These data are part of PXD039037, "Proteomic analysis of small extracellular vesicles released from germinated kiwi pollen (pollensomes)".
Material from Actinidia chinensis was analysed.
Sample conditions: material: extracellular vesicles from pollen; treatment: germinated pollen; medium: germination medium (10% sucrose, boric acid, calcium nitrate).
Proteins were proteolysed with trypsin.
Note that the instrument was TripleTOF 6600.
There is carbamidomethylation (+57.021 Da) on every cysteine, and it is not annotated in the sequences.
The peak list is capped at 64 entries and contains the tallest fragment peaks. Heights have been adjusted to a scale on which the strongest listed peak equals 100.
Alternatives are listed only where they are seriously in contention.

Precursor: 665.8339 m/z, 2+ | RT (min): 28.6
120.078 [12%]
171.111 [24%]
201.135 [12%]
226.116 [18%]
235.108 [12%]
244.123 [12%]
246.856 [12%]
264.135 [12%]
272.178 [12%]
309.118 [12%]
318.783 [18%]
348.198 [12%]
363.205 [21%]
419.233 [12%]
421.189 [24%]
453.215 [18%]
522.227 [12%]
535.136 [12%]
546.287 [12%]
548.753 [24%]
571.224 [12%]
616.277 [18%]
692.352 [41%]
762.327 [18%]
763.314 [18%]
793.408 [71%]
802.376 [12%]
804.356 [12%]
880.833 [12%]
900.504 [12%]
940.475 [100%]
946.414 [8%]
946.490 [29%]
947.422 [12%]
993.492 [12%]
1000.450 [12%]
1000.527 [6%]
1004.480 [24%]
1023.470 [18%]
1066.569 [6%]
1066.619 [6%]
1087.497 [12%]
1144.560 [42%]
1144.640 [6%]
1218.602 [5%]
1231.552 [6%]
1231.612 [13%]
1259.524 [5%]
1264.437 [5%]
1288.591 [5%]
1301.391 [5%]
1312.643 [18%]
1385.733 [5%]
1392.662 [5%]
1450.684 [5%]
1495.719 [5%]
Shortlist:
- VSGFFTSSVANSK	very high
Molecular formula: C59H91N15O20
Calculated monoisotopic mass: 1329.6565 Da
Explained intensity: 35%
Bonds covered: 6 of 12
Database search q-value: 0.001
Observed mass: 1329.653 Da
Fragment ions: y4 = 419.233, y7 = 692.352, y8 = 793.408, y9 = 940.475, y11 = 1144.560, y12 = 1231.612, b3-H2O = 226.116, internal GFFT = 453.215